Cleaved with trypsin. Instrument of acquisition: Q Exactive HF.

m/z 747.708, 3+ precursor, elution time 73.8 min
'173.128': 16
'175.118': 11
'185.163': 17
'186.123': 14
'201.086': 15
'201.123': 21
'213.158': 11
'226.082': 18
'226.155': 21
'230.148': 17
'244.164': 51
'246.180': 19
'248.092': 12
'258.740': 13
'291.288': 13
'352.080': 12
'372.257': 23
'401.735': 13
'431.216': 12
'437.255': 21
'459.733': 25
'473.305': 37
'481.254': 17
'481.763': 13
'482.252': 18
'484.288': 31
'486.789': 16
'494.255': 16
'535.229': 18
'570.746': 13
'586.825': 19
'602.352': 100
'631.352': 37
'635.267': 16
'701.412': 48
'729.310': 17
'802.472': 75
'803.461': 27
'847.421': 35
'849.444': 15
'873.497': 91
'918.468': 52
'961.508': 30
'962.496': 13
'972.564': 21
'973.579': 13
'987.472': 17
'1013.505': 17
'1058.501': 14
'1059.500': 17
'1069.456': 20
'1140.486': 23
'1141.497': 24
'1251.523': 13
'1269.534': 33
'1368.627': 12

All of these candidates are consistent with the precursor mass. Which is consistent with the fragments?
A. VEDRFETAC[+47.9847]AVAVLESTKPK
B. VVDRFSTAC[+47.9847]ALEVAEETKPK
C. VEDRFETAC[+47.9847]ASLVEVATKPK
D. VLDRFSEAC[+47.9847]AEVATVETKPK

Pick D, VLDRFSEAC[+47.9847]AEVATVETKPK.

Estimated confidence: 0.90
Peak assignments:
m/z 244.164: y2
m/z 372.257: y3
m/z 473.305: y4
m/z 602.352: y5
m/z 701.412: y6
m/z 802.472: y7
m/z 401.735: y7²⁺
m/z 873.497: y8
m/z 437.255: y8²⁺
m/z 972.564: y9
m/z 486.789: y9²⁺
m/z 586.825: y11²⁺
m/z 213.158: b2
m/z 484.288: b4
m/z 631.352: b5
m/z 847.421: b7
m/z 918.468: b8
m/z 459.733: b8²⁺
m/z 1069.456: b9
m/z 535.229: b9²⁺
m/z 1140.486: b10
m/z 570.746: b10²⁺
m/z 1269.534: b11
m/z 635.267: b11²⁺
m/z 1368.627: b12
m/z 226.155: y2-H2O
m/z 1251.523: b11-H2O
m/z 185.163: a2
m/z 173.128: internal TV-CO
m/z 201.086: internal EA
m/z 201.123: internal TV
m/z 230.148: internal TK
m/z 352.080: internal EAC[+47.9847]
m/z 1141.497: b10 iso1